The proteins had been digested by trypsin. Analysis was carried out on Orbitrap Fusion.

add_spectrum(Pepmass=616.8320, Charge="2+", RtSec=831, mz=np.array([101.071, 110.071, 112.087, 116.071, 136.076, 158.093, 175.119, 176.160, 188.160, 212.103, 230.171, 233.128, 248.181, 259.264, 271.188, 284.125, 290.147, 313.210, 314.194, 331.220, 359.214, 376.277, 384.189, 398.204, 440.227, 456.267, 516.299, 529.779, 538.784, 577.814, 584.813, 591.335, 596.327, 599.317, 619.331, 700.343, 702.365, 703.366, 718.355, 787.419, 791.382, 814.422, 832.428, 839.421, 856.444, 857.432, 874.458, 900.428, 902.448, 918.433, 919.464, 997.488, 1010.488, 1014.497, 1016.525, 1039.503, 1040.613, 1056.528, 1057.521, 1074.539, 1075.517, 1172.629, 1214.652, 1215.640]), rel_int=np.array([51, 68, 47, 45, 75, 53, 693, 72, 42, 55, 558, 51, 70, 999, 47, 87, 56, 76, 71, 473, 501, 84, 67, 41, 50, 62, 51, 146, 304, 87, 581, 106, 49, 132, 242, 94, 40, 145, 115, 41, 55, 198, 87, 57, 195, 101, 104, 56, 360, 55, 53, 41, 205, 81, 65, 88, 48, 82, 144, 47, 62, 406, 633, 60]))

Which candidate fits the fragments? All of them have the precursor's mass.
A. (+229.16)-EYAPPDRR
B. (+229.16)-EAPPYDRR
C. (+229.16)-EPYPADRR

(+229.16)-EPYPADRR, candidate C.

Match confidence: very high
Ion assignments: y1 175.119, y2 331.220, y7 874.458, b1 359.214, b2 456.267, b3 619.331, b5 787.419, b6 902.448, b7^2 529.779, y1-NH3 158.093, y2-H2O 313.210, y2-NH3 314.194, y5-H2O 596.327, y7-H2O 856.444, y7-NH3 857.432, a3 591.335, int. PAD 284.125, int. PADR 440.227, int. PYPADR 700.343, immonium R-NH3 112.087, immonium Y 136.076, cleaved tag 230.171